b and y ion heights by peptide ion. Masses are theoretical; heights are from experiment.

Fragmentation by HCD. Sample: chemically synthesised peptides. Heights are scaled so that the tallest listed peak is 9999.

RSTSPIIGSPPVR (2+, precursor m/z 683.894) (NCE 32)
```text
#1 175.119 = 9999 (y1)
#2 244.140 = 600 (b2)
#3 274.187 = 100 (y2)
#4 345.188 = 700 (b3)
#5 371.240 = 300 (y3)
#6 378.224 = 600 (b7 2+)
#7 406.735 = 500 (b8 2+)
#8 432.220 = 1400 (b4)
#9 450.251 = 300 (b9 2+)
#10 468.293 = 3899 (y4)
#11 498.777 = 200 (b10 2+)
#12 547.304 = 200 (b11 2+)
#13 555.325 = 600 (y5)
#14 612.346 = 2199 (y6)
#15 642.357 = 1899 (b6)
#16 725.430 = 1400 (y7)
#17 755.441 = 1500 (b7)
#18 812.462 = 900 (b8)
#19 838.515 = 200 (y8)
#20 899.495 = 5400 (b9)
#21 935.567 = 2700 (y9)
#22 1022.599 = 800 (y10)
#23 1123.647 = 1000 (y11)
#24 1192.668 = 2199 (b12)
#25 1210.679 = 3000 (y12)
```

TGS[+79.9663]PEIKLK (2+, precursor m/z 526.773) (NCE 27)
```text
#1 147.113 = 2700 (y1)
#2 159.076 = 2300 (b2)
#3 260.197 = 1899 (y2)
#4 326.075 = 4199 (b3)
#5 364.239 = 5297 (y6 2+)
#6 388.292 = 2700 (y3)
#7 447.738 = 1300 (y7 2+)
#8 476.249 = 600 (y8 2+)
#9 501.376 = 2400 (y4)
#10 552.170 = 900 (b5)
#11 630.419 = 900 (y5)
#12 665.254 = 500 (b6)
#13 727.471 = 9999 (y6)
#14 793.349 = 400 (b7)
#15 894.470 = 500 (y7)
#16 906.433 = 700 (b8)
#17 951.491 = 400 (y8)
```

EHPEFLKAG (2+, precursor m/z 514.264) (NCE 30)
```text
#1 147.076 = 900 (y2)
#2 267.109 = 9999 (b2)
#3 275.171 = 1500 (y3)
#4 364.162 = 200 (b3)
#5 381.213 = 1100 (y7 2+)
#6 388.255 = 500 (y4)
#7 449.743 = 1000 (y8 2+)
#8 476.748 = 400 (b8 2+)
#9 493.204 = 200 (b4)
#10 535.324 = 600 (y5)
#11 640.273 = 800 (b5)
#12 664.366 = 200 (y6)
#13 753.357 = 1500 (b6)
#14 761.419 = 7402 (y7)
#15 881.452 = 200 (b7)
```

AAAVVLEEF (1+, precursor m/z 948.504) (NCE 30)
```text
#1 143.081 = 400 (b2)
#2 166.086 = 700 (y1)
#3 214.119 = 3601 (b3)
#4 295.129 = 600 (y2)
#5 313.187 = 9999 (b4)
#6 412.255 = 4599 (b5)
#7 424.171 = 200 (y3)
#8 525.340 = 1300 (b6)
#9 537.255 = 200 (y4)
#10 636.324 = 200 (y5)
#11 654.382 = 600 (b7)
#12 783.425 = 100 (b8)
```

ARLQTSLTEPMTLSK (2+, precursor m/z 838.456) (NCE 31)
```text
#1 147.113 = 3899 (y1)
#2 228.146 = 500 (b2)
#3 234.145 = 4699 (y2)
#4 347.229 = 1999 (y3)
#5 448.277 = 1800 (y4)
#6 469.288 = 300 (b4)
#7 500.775 = 300 (b9 2+)
#8 549.301 = 1200 (b10 2+)
#9 570.336 = 400 (b5)
#10 579.317 = 300 (y5)
#11 614.821 = 200 (b11 2+)
#12 657.368 = 400 (b6)
#13 665.345 = 1000 (b12 2+)
#14 676.370 = 4499 (y6)
#15 765.403 = 700 (b14 2+)
#16 770.452 = 1300 (b7)
#17 805.412 = 500 (y7)
#18 871.500 = 1400 (b8)
#19 906.460 = 500 (y8)
#20 1000.542 = 9999 (b9)
#21 1019.544 = 200 (y9)
#22 1207.624 = 400 (y11)
#23 1228.635 = 1700 (b11)
#24 1329.683 = 1999 (b12)
#25 1335.682 = 200 (y12)
#26 1442.767 = 2099 (b13)
#27 1448.766 = 400 (y13)
#28 1529.799 = 1000 (b14)
```

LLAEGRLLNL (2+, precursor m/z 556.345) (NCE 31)
```text
#1 132.102 = 300 (y1)
#2 227.175 = 2300 (b2)
#3 246.145 = 300 (y2)
#4 298.213 = 400 (b3)
#5 427.255 = 200 (b4)
#6 640.378 = 300 (b6)
#7 685.436 = 1600 (y6)
#8 753.462 = 400 (b7)
#9 814.478 = 2099 (y7)
#10 866.546 = 600 (b8)
#11 885.515 = 9999 (y8)
#12 980.589 = 400 (b9)
#13 998.599 = 1100 (y9)
```

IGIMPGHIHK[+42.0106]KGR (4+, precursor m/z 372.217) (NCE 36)
```text
#1 171.113 = 2099 (b2)
#2 175.119 = 1300 (y1)
#3 232.140 = 1200 (y2)
#4 265.674 = 200 (y4 2+)
#5 284.197 = 400 (b3)
#6 334.204 = 1300 (y5 2+)
#7 357.877 = 800 (y9 3+)
#8 360.235 = 1700 (y3)
#9 390.746 = 900 (y6 2+)
#10 459.275 = 2099 (y7 2+)
#11 487.786 = 2400 (y8 2+)
#12 530.341 = 3100 (y4)
#13 536.312 = 3899 (y9 2+)
#14 601.832 = 600 (y10 2+)
#15 667.400 = 9999 (y5)
#16 780.484 = 3999 (y6)
#17 917.543 = 500 (y7)
#18 974.564 = 1300 (y8)
#19 1071.617 = 400 (y9)
```

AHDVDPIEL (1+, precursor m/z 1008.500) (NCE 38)
```text
#1 209.103 = 9999 (b2)
#2 261.145 = 200 (y2)
#3 324.130 = 9901 (b3)
#4 423.199 = 1100 (b4)
#5 471.281 = 300 (y4)
#6 538.226 = 2800 (b5)
#7 635.278 = 200 (b6)
#8 748.362 = 100 (b7)
```

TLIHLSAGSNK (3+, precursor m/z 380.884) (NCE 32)
```text
#1 131.081 = 200 (y2 2+)
#2 147.113 = 1500 (y1)
#3 215.139 = 1800 (b2)
#4 233.145 = 100 (b4 2+)
#5 261.156 = 1899 (y2)
#6 348.188 = 1100 (y3)
#7 405.209 = 2800 (y4)
#8 407.214 = 9999 (y8 2+)
#9 463.756 = 1300 (y9 2+)
#10 465.282 = 600 (b4)
#11 476.246 = 2500 (y5)
#12 520.298 = 300 (y10 2+)
#13 563.278 = 6899 (y6)
#14 676.362 = 7797 (y7)
#15 813.421 = 1500 (y8)
```

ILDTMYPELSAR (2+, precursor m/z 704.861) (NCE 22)
```text
#1 175.119 = 100 (y1)
#2 227.175 = 3000 (b2)
#3 246.156 = 200 (y2)
#4 333.188 = 700 (y3)
#5 342.202 = 1800 (b3)
#6 443.250 = 1500 (b4)
#7 446.272 = 200 (y4)
#8 534.263 = 200 (y9 2+)
#9 574.291 = 2400 (b5)
#10 591.777 = 300 (y10 2+)
#11 648.319 = 500 (y11 2+)
#12 672.367 = 9999 (y6)
#13 737.354 = 2600 (b6)
#14 835.431 = 8100 (y7)
#15 966.471 = 2400 (y8)
#16 1067.519 = 2099 (y9)
#17 1076.533 = 200 (b9)
#18 1182.546 = 6098 (y10)
#19 1295.630 = 500 (y11)
```

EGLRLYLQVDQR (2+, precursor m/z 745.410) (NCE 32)
```text
#1 175.119 = 800 (y1)
#2 303.178 = 9999 (y2)
#3 418.204 = 100 (y3)
#4 456.257 = 400 (b4)
#5 517.273 = 100 (y4)
#6 645.331 = 300 (y5)
#7 680.888 = 1899 (y11 2+)
#8 732.404 = 200 (b6)
#9 758.416 = 500 (y6)
#10 845.488 = 300 (b7)
#11 921.479 = 600 (y7)
#12 973.547 = 400 (b8)
#13 1034.563 = 500 (y8)
#14 1072.615 = 300 (b9)
#15 1187.642 = 6298 (b10)
#16 1315.700 = 200 (b11)
```